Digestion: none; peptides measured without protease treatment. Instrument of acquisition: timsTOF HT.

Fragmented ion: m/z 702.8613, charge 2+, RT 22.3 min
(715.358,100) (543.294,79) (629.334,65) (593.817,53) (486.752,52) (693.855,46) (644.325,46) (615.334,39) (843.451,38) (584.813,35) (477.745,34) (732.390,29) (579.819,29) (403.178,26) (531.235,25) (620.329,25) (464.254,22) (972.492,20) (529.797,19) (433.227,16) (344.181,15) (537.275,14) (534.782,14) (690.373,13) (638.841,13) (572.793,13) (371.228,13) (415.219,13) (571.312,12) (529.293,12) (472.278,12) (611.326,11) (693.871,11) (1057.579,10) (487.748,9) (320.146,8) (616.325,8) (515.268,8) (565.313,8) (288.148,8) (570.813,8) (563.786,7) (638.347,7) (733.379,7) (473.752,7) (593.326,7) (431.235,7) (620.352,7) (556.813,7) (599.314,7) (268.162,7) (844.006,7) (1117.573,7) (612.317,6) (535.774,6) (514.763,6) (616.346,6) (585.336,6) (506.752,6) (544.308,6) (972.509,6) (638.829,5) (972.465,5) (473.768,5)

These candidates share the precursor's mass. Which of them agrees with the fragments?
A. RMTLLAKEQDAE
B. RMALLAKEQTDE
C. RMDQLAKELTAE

The answer is C. The b and y ion matches total 5 for A, 4 for B and 15 for C.

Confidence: very high
Assigned peaks:
288.148  b2
320.146  y3
344.181  internal ELT
371.228  internal KEL
403.178  b3
415.219  y4-H2O
433.227  y4
472.278  internal KELT
477.745  b8-H2O^2+
486.752  b8^2+
531.235  b4
534.782  b9-NH3^2+
543.294  b9^2+
584.813  b10-H2O^2+
593.817  b10^2+
616.325  a5
620.329  b11-H2O^2+
629.334  b11^2+
644.325  b5
690.373  y6
693.855  precursor-H2O^2+
715.358  b6
843.451  b7
972.492  b8
1117.573  y10